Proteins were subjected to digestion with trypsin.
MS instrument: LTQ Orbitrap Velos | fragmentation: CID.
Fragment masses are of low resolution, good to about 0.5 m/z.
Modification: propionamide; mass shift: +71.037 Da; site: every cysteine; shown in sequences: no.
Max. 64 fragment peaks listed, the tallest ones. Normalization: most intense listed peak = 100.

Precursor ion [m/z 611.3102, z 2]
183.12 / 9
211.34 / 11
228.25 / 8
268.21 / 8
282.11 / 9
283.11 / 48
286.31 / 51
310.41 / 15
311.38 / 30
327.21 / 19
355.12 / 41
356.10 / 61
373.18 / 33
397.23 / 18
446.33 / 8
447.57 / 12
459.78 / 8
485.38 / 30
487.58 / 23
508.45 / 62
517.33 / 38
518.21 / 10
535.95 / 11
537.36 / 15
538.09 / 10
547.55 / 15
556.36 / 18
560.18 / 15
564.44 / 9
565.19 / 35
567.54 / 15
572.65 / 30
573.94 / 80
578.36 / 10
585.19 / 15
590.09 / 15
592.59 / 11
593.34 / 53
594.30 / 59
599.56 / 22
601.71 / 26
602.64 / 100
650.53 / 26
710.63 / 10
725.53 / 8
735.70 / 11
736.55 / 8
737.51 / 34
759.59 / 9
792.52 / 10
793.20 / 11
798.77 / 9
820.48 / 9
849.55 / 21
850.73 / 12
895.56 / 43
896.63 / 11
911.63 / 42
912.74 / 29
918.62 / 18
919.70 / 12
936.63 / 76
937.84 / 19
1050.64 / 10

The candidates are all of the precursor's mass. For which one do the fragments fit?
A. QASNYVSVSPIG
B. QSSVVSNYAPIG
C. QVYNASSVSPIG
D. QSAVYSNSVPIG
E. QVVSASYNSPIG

Best fit: E
b and y ion matches: 5 for A, 4 for B, 5 for C, 2 for D and 13 for E.

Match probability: 99%
Peaks accounted for: b2-NH3 (211.34) | b2 (228.25) | y3-H2O (268.21) | y3 (286.31) | b3-NH3 (310.41) | b3 (327.21) | y4 (373.18) | b5 (485.38) | p-H2O²⁺ (602.64) | y6 (650.53) | y7 (737.51) | b8 (849.55) | b8 M+1 (850.73) | y9 (895.56) | y9 M+1 (896.63) | b9-H2O (918.62) | b9-H2O M+1 (919.70) | b9 (936.63)